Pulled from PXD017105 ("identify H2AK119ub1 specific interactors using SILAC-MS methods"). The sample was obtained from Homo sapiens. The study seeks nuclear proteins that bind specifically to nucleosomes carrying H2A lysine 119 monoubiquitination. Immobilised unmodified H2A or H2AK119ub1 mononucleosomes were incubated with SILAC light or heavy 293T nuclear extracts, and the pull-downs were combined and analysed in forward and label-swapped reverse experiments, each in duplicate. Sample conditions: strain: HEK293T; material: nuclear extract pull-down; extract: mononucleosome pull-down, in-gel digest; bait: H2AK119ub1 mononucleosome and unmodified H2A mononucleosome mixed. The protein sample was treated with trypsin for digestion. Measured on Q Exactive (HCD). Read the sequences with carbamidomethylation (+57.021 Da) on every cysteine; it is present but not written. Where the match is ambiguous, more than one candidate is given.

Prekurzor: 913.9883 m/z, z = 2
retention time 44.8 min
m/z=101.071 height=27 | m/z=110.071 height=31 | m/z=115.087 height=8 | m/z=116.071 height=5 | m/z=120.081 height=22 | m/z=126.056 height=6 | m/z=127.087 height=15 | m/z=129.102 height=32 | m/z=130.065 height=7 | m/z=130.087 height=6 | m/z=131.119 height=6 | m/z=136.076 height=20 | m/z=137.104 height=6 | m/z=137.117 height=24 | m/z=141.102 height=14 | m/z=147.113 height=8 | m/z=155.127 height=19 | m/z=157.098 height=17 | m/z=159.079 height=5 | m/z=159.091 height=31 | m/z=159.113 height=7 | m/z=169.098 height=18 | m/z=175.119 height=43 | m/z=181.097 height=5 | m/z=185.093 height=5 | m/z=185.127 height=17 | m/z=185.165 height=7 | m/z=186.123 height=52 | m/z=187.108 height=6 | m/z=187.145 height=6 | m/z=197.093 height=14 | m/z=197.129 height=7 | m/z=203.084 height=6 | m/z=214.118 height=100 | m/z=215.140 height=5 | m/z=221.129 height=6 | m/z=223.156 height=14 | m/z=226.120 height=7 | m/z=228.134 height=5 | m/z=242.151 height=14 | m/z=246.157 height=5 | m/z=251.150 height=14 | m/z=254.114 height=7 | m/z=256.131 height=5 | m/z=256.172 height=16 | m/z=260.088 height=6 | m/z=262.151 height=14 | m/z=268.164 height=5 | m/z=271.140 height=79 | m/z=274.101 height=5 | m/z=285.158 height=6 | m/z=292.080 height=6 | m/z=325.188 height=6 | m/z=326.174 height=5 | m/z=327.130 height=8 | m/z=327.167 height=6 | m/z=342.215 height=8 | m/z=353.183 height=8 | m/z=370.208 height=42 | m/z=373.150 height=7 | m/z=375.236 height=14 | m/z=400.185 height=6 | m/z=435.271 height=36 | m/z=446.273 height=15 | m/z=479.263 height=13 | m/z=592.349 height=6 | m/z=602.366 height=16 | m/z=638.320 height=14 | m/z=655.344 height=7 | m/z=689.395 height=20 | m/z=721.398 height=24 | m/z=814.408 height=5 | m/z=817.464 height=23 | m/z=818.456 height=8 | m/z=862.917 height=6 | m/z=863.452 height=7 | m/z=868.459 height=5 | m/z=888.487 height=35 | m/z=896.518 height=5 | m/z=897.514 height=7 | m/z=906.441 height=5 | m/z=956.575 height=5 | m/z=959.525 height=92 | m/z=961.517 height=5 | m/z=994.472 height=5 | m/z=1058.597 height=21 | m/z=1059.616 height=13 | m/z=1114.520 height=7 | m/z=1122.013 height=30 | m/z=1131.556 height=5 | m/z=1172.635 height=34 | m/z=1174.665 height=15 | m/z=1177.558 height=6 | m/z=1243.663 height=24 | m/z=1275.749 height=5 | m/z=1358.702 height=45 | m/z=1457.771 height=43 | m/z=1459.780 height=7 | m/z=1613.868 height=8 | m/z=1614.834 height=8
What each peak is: y1 = 175.119, y2 = 262.151, y3 = 375.236, y4 = 446.273, y6 = 602.366, y7 = 689.395, y8 = 817.464, y9 = 888.487, y10 = 959.525, y11 = 1058.597, y12 = 1172.635, y13 = 1243.663, y14 = 1358.702, y15 = 1457.771, y17 = 1613.868, b2 = 214.118, b3 = 271.140, b4 = 370.208, b7 = 655.344, b9 = 868.459, b2-NH3 = 197.093, b3-NH3 = 254.114, b4-NH3 = 353.183, b7-NH3 = 638.320, a2 = 186.123, a4 = 342.215, internal VG-CO = 129.102, internal VG = 157.098, internal AL = 185.127, internal GVA = 228.134, internal VAA = 242.151, internal ANV = 285.158, internal VDAN = 400.185, imm(Q) = 101.071
Call: NVGVVDANVAAQSGVALSR 0.99
Mods: none; Formula: C76H131N25O27; Monoisotopic mass: 1825.9646 Da; Mass error: -1.4 ppm; Explained intensity: 58%; Cleavages seen: 16 of 18; Protein match: Transcription factor COE2 (EBF2, Q9HAK2); Protein positions: 32-50; Observed mass: 1825.962 Da; Residues the ladder does not order: N1-V2, G14-V15